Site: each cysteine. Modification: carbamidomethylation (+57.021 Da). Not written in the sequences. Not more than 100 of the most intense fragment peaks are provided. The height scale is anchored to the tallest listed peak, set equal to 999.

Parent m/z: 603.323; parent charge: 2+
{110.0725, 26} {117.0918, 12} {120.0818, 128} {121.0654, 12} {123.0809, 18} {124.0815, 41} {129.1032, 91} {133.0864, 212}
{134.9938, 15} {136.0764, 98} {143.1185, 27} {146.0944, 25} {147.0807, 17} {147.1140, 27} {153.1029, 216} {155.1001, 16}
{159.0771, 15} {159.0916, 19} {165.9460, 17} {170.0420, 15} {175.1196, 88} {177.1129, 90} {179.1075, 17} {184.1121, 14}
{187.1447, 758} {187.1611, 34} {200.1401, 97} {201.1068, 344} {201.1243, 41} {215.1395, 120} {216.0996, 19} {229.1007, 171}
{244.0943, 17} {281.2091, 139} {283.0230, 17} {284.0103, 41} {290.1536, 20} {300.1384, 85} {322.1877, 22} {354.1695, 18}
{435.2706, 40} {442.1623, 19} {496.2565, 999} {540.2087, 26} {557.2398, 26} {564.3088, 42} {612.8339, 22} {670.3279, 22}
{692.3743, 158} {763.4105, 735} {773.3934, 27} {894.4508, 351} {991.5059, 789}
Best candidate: TLPMAQEIFR
Confidence: very high, 99%
Chemical formula: C54H88N14O15S
Explained intensity: 75%
Protein: ELMO domain-containing protein 3 (ELMOD3, Q96FG2)
Residues: 230-239
Observed mass: 1204.631 Da
Order not shown by the fragments: T1-L2, Q6-E7
Peaks accounted for: immonium F = 120.0818 | y1 = 175.1196 | a2 = 187.1447 | int(PM-CO) = 201.1068 | b2 = 215.1395 | int(PM) = 229.1007 | int(PMA) = 300.1384 | y2 = 322.1877 | y3 = 435.2706 | y8(2+) = 496.2565 | int(PMAQE) = 557.2398 | int(PMAQEI) = 670.3279 | y5 = 692.3743 | y6 = 763.4105 | y7 = 894.4508 | y8 = 991.5059

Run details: In terms of species, the sample is from Homo sapiens. Protease used: trypsin. Fragmentation technique: HCD.